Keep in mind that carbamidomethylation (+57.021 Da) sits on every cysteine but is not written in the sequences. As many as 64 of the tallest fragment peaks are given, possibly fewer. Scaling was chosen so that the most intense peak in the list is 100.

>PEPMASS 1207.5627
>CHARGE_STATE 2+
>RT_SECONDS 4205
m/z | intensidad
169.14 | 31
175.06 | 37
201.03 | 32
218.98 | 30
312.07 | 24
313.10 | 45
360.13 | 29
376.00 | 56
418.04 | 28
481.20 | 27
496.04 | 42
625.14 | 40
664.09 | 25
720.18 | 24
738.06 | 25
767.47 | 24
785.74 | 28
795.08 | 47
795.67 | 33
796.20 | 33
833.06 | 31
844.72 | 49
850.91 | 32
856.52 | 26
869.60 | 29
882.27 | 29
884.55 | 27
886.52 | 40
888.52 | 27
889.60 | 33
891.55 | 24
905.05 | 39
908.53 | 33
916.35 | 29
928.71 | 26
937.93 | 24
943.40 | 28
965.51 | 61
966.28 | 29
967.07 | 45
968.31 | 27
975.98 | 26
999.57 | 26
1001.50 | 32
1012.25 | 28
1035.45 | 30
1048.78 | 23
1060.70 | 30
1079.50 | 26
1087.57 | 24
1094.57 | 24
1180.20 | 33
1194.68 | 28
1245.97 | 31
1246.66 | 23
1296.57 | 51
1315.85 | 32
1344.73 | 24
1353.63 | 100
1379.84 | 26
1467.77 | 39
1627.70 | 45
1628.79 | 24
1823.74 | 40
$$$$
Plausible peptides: {"DLM[Oxidation]AGSPVCNGPSFAVGLESAYR": "high, 99%"}
Theoretical neutral mass: 2413.1042 Da
Mass error: +2.7 ppm
Explained intensity: 32%
Backbone bonds with an ion: 12 of 22
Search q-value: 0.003
Measured neutral mass: 2413.111 Da
Order not fixed by the main ion series: D1-M3, A4-S6, P7-V8, P12-F14, A15-V16, S20-Y22
Annotation:
m/z 175.06: y1
m/z 496.04: y4
m/z 625.14: y5
m/z 738.06: y6
m/z 795.08: y7
m/z 965.51: y9
m/z 1296.57: y12
m/z 1353.63: y13
m/z 1467.77: y14
m/z 1627.70: y15
m/z 1823.74: y17
m/z 376.00: b3
m/z 720.18: y6-H2O
m/z 1094.57: y10-H2O
m/z 201.03: a2
m/z 1628.79: y15 13C

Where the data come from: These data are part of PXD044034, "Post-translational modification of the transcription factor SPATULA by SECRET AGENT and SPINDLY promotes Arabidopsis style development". The sample is from Arabidopsis thaliana. The proteins were cleaved with trypsin. Instrument: Orbitrap Fusion; fragmentation: HCD. Fragment masses are of low resolution, good to about 0.5 m/z.